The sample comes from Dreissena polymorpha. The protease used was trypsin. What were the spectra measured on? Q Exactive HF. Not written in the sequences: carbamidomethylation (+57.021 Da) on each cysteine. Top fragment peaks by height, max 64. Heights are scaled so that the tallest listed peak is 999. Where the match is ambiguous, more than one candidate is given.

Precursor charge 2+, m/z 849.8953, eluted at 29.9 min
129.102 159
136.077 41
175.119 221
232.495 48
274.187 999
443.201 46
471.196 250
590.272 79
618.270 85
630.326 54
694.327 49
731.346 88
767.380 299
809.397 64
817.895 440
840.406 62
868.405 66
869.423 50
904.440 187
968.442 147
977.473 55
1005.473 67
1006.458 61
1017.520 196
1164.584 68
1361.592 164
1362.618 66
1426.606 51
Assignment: FGEHFLHHGTM[Oxidation]DVR (prob. 0.99)
PTMs: oxidation on M11 | Elemental formula: C75H107N23O21S | Precursor mass error: +1.6 ppm | Intensity explained: 80% | Bonds covered: 7 of 13 | Source protein: GH16 domain-containing protein (DPMN_188878, A0A9D4DRI8) | Location: 207-220 | Taxon: Dreissena polymorpha
Annotation: 175.119: y1; 274.187: y2; 443.201: a4; 471.196: b4; 590.272: a5; 618.270: b5; 694.327: y6; 731.346: b6; 767.380: y7-CH4SO; 817.895: precursor-CH4SO++; 868.405: b7; 904.440: y8-CH4SO; 968.442: y8; 977.473: a8; 1005.473: b8; 1017.520: y9-CH4SO; 1164.584: y10-CH4SO